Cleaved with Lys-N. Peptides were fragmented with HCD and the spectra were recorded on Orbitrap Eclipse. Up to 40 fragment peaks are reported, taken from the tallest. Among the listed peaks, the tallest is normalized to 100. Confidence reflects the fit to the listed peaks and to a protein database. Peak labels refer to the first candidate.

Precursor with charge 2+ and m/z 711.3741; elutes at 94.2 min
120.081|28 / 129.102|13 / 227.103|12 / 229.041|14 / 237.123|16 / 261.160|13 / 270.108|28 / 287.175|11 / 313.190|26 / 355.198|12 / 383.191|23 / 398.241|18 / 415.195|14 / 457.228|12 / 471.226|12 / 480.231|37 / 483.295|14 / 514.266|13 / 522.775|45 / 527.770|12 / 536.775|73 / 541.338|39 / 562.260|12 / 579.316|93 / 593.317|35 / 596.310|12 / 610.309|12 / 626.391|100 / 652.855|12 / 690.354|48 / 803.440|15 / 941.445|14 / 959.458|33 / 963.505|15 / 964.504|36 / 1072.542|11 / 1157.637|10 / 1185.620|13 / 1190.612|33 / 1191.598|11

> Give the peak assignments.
[(120.081, "immonium F"), (237.123, "y2"), (270.108, "internal-PGD"), (383.191, "internal-PGDL"), (415.195, "b3"), (471.226, "b8-H2O++"), (480.231, "b8++"), (527.770, "b9-H2O++"), (536.775, "b9++"), (562.260, "b4"), (593.317, "b10++"), (690.354, "b5"), (941.445, "b8-H2O"), (959.458, "b8"), (1072.542, "b9"), (1157.637, "a10"), (1185.620, "b10")]

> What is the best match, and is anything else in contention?
(ac)-TRDFKPGDLIFA
How sure: high, 99%
Lower-ranked matches: none found

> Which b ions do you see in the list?
b3, b4, b5, b8, b9 and b10.

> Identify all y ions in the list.
y2.